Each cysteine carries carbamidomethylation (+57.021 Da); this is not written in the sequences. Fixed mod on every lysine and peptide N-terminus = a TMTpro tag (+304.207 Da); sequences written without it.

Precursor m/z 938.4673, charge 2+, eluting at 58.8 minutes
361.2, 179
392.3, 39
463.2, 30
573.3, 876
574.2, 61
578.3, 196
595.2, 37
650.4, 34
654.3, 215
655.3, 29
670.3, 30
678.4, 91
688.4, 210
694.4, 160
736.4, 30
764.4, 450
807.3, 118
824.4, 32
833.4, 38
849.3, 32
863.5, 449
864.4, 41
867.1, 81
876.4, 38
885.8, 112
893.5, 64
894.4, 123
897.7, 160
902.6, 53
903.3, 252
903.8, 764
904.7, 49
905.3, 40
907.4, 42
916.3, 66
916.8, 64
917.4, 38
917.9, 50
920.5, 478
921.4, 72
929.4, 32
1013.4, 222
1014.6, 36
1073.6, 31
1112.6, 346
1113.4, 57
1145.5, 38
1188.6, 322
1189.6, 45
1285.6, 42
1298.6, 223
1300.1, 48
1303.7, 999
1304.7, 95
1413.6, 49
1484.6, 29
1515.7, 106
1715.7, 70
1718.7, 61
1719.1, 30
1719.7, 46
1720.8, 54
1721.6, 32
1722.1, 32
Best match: SADADVPLDDPDVSR
Estimated confidence: 0.99
Modified residues: only the fixed ones | Elemental formula: C72[13C]7H127N19[15N]2O31 | Monoisotopic mass: 1874.9182 Da | Precursor mass error: +1.0 ppm | Backbone bonds with an ion: 10 of 14 | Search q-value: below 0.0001 | Source protein: FHA domain-containing protein (KY5_3135, A0A291Q9K2) | Observed mass: 1874.920 Da | Order not fixed by the main ion series: A4-D5, P11-D12, V13-R15
Interpreted peaks:
361.2, 179 [y3+]
392.3, 39 [b1+]
463.2, 30 [b2+]
573.3, 876 [y5+]
574.2, 61 [y5+ 13C]
578.3, 196 [b3+]
595.2, 37 [?]
650.4, 34 [?]
654.3, 215 [?]
655.3, 29 [?]
670.3, 30 [y6-H2O+]
678.4, 91 [?]
688.4, 210 [y6+]
694.4, 160 [?]
736.4, 30 [a5+]
764.4, 450 [b5+]
807.3, 118 [?]
824.4, 32 [?]
833.4, 38 [?]
849.3, 32 [?]
863.5, 449 [b6+]
864.4, 41 [b6+ 13C]
867.1, 81 [?]
876.4, 38 [?]
885.8, 112 [?]
893.5, 64 [?]
894.4, 123 [?]
897.7, 160 [?]
902.6, 53 [?]
903.3, 252 [?]
903.8, 764 [?]
904.7, 49 [?]
905.3, 40 [?]
907.4, 42 [?]
916.3, 66 [y8+]
916.8, 64 [?]
917.4, 38 [?]
917.9, 50 [?]
920.5, 478 [?]
921.4, 72 [?]
929.4, 32 [prec-H2O++]
1013.4, 222 [y9+]
1014.6, 36 [?]
1073.6, 31 [b8+]
1112.6, 346 [y10+]
1113.4, 57 [y10+ 13C]
1145.5, 38 [?]
1188.6, 322 [b9+]
1189.6, 45 [b9+ 13C]
1285.6, 42 [b10-H2O+]
1298.6, 223 [y12+]
1300.1, 48 [?]
1303.7, 999 [b10+]
1304.7, 95 [b10+ 13C]
1413.6, 49 [y13+]
1484.6, 29 [y14+]
1515.7, 106 [b12+]
1715.7, 70 [?]
1718.7, 61 [?]
1719.1, 30 [?]
1719.7, 46 [?]
1720.8, 54 [?]
1721.6, 32 [?]
1722.1, 32 [?]

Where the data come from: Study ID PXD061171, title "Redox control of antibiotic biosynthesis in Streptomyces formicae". Source organism: Streptomyces formicae. The sample: material: whole-cell biomass; medium: SFM agar; time: 5 days growth. Proteolytic enzyme: trypsin. Instrument: Orbitrap Eclipse, CID. Fragment masses are of low resolution, good to about 0.5 m/z.